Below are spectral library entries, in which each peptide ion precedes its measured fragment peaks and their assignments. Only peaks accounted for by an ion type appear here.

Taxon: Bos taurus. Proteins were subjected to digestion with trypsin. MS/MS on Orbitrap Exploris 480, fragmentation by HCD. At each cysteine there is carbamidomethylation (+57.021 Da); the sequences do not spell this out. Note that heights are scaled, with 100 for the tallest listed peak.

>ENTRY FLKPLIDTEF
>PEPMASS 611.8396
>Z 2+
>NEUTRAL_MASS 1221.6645
M/Z | Height | annotation
---: | ---: | ---:
120.081 | 100 | imm. F
166.086 | 50 | y1
233.165 | 25 | a2
261.159 | 8 | b2
277.118 | 26 | y2-H2O
324.228 | 9 | int(PLI)
339.239 | 4 | int(LKP)
439.255 | 18 | int(PLID)
452.322 | 6 | int(LKPL)
540.304 | 5 | int(PLIDT)
599.391 | 6 | b5
669.347 | 4 | int(PLIDTE)
712.476 | 8 | b6
827.503 | 5 | b7
910.541 | 5 | b8-H2O
944.506 | 3 | y8-H2O
962.525 | 5 | y8
END
Confidence in the match: secure, 99%

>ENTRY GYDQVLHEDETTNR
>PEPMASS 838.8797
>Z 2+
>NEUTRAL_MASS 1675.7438
M/Z | Height | annotation
---: | ---: | ---:
110.071 | 20 | imm. H
136.076 | 9 | imm. Y
175.119 | 13 | y1
193.097 | 25 | a2
200.139 | 5 | int(QV-CO)
221.092 | 21 | b2
228.134 | 6 | int(QV)
244.093 | 22 | int(DQ)
336.119 | 20 | b3
343.161 | 7 | int(DQV)
464.177 | 19 | b4
491.258 | 10 | y4
501.218 | 32 | y8^2+
535.250 | 10 | a5
546.219 | 8 | b5-NH3
557.760 | 10 | y9^2+
563.245 | 12 | b5
607.293 | 5 | y10^2+
620.301 | 21 | y5
662.321 | 5 | y11-H2O^2+
662.812 | 17 | y11-NH3^2+
671.323 | 9 | y11^2+
676.333 | 5 | b6
728.836 | 9 | y12^2+
735.327 | 26 | y6
813.389 | 9 | b7
829.872 | 6 | precursor-H2O^2+
830.372 | 10 | precursor-NH3^2+
846.355 | 6 | y7-H2O
864.369 | 47 | y7
942.433 | 6 | b8
984.399 | 6 | y8-NH3
1001.428 | 100 | y8
1057.459 | 5 | b9
1114.513 | 82 | y9
1213.580 | 23 | y10
END
Confidence in the match: secure, 99%